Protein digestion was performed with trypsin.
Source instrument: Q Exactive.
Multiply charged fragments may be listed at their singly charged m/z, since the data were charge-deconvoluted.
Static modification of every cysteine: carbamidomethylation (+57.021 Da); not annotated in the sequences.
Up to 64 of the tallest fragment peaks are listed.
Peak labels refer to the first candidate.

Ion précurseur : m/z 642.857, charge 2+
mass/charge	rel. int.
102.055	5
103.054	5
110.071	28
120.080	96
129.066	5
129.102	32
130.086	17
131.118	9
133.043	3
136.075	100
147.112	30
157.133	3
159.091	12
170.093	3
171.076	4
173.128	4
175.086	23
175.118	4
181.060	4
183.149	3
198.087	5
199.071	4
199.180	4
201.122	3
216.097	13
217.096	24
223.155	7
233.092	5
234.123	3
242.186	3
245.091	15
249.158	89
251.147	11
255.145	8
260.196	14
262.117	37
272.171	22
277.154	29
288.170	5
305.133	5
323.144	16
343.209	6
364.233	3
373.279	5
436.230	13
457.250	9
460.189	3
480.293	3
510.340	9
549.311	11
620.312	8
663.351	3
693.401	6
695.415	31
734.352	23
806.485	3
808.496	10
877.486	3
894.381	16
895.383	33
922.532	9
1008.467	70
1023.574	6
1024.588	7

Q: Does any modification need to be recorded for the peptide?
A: No modifications to list.

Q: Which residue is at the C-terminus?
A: Lysine [K].

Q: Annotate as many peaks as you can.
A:
- y1 +K, 147.112
- y2 +L, 260.196
- y3 +I, 373.279
- y4 +H, 510.340
- y6 +GQ, 695.415
- y7 +L, 808.496
- y8 +N, 922.532
- b2 +FN, 262.117
- y1-H2O, 129.102
- y1-NH3, 130.086
- y2-H2O, 242.186
- b2-NH3, 245.091
- a2, 234.123
- GQH internal, 323.144
- HIL internal, 364.233
- LGQH internal, 436.230
- H immonium, 110.071
- F immonium, 120.080

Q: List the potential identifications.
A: FNTNLGQHILK
Assignment confidence: 0.99
Competing matches: nothing close

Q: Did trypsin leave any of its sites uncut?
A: No.